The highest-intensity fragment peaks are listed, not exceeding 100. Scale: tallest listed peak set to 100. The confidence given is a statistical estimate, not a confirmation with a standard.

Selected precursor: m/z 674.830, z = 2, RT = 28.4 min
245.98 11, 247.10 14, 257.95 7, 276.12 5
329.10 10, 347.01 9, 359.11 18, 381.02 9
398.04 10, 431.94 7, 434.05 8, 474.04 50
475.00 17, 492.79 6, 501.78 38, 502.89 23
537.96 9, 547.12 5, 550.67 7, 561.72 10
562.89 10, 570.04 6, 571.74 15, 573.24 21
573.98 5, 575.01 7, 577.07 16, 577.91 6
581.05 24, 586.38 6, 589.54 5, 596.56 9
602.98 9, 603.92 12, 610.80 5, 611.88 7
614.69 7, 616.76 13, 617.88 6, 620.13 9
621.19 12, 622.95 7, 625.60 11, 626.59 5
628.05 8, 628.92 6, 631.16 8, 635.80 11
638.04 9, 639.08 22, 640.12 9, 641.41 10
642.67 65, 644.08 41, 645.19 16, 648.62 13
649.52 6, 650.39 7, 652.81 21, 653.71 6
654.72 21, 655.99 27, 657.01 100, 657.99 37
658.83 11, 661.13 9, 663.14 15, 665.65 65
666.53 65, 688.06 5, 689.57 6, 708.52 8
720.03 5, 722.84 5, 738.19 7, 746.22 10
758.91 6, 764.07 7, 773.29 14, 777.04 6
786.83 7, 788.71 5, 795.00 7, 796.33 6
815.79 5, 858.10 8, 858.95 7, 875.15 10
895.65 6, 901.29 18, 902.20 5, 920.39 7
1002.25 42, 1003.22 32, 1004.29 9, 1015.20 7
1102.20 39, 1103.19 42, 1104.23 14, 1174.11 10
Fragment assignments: 245.98 (y(2)+) | 359.11 (y(3)+) | 474.04 (y(4)+) | 573.24 (y(5)+) | 644.08 (y(6)+) | 773.29 (y(7)+) | 901.29 (y(8)+) | 1015.20 (y(9)+) | 1102.20 (y(10)+) | 247.10 (b(2)+) | 875.15 (b(8)+) | 1103.19 (b(10)+) | 688.06 (b(6)-NH3+) | 858.10 (b(8)-NH3+) | 665.65 (parent-H2O++) | 475.00 (y(4)+ M+1) | 645.19 (y(6)+ M+1) | 902.20 (y(8)+ M+1) | 1104.23 (b(10)+ M+1)
Top hit: VM(+15.99)SNQEAVDIAR (99%)
Elemental formula: C54H93N17O21S
Calculated mass: 1347.6453 Da
Matched intensity: 28%
Backbone bonds with an ion: 9 of 11
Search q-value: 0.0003
Neutral mass: 1347.645 Da
Order not fixed by the main ion series: V1-M2, A11-R12

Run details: Protease: trypsin. Fragmentation by CID. Low-resolution MS/MS; allow 0.5 m/z on fragment masses.